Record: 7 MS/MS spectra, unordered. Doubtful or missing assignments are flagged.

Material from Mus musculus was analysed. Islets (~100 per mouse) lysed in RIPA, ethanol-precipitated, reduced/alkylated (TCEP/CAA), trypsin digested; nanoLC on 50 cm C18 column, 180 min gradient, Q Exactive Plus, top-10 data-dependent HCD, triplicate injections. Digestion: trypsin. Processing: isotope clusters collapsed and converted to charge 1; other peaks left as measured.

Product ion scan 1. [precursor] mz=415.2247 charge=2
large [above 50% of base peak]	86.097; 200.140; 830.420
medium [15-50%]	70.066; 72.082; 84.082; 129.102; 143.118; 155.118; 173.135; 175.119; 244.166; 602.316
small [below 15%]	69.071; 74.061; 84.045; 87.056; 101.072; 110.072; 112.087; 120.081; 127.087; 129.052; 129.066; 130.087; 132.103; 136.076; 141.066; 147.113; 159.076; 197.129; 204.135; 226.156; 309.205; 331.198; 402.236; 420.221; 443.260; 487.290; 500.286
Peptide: NIDVSGPK 70%
Peak annotations:
147.113,y1
244.166,y2
487.290,y5
602.316,y6
129.102,y1-H2O
130.087,y1-NH3
226.156,y2-H2O
87.056,a1
200.140,a2
70.066,immonium P
72.082,immonium V
84.082,immonium K-NH3
86.097,immonium L/I

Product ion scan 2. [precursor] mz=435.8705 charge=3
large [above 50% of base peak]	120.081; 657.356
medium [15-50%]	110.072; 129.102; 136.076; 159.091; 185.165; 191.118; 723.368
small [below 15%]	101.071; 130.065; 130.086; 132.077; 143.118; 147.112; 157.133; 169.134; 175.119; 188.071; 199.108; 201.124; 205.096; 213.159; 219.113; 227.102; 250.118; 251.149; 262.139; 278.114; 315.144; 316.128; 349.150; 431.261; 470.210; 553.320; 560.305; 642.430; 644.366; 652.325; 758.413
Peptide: NQLHDEVHQW 60%
Peak annotations:
205.096,y1
470.210,y3
315.144,y2-H2O
316.128,y2-NH3
101.071,immonium Q
110.072,immonium H
159.091,immonium W

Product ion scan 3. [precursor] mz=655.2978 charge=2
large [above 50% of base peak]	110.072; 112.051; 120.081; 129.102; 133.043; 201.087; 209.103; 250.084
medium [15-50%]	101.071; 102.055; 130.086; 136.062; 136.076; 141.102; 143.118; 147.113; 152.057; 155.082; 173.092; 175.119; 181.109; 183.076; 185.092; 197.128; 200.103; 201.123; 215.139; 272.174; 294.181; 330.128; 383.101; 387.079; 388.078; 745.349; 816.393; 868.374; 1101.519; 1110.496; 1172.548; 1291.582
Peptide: AQEIDQTN[+0.9840]DFK 35%; or AQEIDQ[+0.9840]TNDFK 35%
The peaks do not settle the modification site.
Peak annotations, taking the likeliest candidate:
147.113,y1
294.181,y2
868.374,y7
1110.496,y9
200.103,b2
129.102,y1-H2O
130.086,y1-NH3
183.076,b2-NH3
101.071,immonium Q
102.055,immonium E
120.081,immonium F

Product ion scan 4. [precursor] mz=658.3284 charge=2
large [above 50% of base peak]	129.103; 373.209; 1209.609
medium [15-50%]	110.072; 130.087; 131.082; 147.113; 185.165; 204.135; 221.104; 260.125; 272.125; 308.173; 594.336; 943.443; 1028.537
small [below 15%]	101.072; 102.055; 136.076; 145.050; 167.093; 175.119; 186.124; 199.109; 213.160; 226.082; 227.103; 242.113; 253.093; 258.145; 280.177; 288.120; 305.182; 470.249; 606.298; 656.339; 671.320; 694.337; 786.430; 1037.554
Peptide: TE[+57.0215]NQDGKIPEK 20%; or [+57.0215]-TENQDGKIPEK 20%
The peaks do not settle the modification site.
Peak annotations, taking the likeliest candidate:
147.113,y1
373.209,y3
786.430,y7
1028.537,y9
288.120,b2
943.443,b8
129.103,y1-H2O
130.087,y1-NH3
258.145,y2-H2O
260.125,a2
101.072,immonium Q
102.055,immonium E

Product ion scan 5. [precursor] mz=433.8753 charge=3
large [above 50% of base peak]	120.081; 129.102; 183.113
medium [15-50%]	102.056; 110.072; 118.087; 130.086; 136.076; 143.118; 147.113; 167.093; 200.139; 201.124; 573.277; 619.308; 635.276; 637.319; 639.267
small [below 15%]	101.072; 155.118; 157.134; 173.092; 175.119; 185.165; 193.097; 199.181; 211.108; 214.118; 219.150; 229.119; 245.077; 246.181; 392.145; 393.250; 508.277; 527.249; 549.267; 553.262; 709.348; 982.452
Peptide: [+57.0215]-HKDYPFHAEV 15%; or HKDYPFH[+57.0215]AEV 10%; or H[+57.0215]KDYPFHAEV 10%
The peaks do not settle the modification site.
Peak annotations, taking the likeliest candidate:
118.087,y1
553.262,y9²⁺
982.452,b7
527.249,b8²⁺
229.119,y2-H2O
167.093,a1
102.056,immonium E
110.072,immonium H
120.081,immonium F
136.076,immonium Y

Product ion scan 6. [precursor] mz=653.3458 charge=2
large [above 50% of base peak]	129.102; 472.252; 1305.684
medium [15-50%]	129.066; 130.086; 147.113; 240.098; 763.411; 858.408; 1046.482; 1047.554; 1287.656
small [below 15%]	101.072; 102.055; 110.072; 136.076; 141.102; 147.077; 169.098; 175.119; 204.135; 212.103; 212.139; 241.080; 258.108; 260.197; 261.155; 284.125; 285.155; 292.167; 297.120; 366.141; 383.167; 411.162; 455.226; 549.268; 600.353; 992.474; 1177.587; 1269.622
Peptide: KK[+57.0215]DSQIC[+57.0215]ELK 35%
Peak annotations:
147.113,y1
260.197,y2
549.268,y4
992.474,y8
1177.587,y9
1046.482,b8
129.102,y1-H2O
130.086,y1-NH3
1305.684,precursor
101.072,immonium Q
102.055,immonium E

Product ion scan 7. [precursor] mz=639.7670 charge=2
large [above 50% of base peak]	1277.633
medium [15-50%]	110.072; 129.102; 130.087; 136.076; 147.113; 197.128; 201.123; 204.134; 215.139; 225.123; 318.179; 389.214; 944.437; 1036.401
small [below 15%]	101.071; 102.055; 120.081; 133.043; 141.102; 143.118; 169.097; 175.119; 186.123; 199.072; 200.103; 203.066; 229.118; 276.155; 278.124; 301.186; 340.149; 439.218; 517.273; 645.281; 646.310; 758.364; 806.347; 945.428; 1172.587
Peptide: no reliable match